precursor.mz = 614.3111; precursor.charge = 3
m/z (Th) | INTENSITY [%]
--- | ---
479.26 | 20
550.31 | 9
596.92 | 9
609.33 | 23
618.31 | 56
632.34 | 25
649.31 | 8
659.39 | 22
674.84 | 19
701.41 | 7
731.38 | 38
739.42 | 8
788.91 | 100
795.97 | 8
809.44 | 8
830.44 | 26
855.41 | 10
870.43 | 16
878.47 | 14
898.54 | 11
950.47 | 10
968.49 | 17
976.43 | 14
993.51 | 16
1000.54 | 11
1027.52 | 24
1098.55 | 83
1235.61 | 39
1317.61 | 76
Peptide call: TYDLLHAW[+31.9898]SIFSDIK
P(correct): 90%
PTMs: dioxidation on W8 | Elemental formula: C86H125N19O26 | Monoisotopic mass: 1839.9043 Da | Source protein: Probable methyltransferase PMT8 (At1g04430, Q940J9) | Protein positions: 521-535 | Species: Arabidopsis thaliana
Fragment assignments:
| m/z | ion |
|---|---|
| 479.26 | int DLLH |
| 609.33 | y5 |
| 618.31 | y10²⁺ |
| 674.84 | y11²⁺ |
| 731.38 | y12²⁺ |
| 788.91 | y13²⁺ |
| 809.44 | y7 |
| 870.43 | y14²⁺ |
| 1027.52 | y8 |
| 1098.55 | y9 |
| 1235.61 | y10 |

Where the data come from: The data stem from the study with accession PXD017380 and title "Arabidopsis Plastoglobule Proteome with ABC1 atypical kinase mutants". Organism: Arabidopsis thaliana. Recorded for this sample: strain: Col-0; time: 2.5 weeks growth; medium: soil, 16 hour photoperiod. Proteolytic enzyme: trypsin. Spectra from Q Exactive.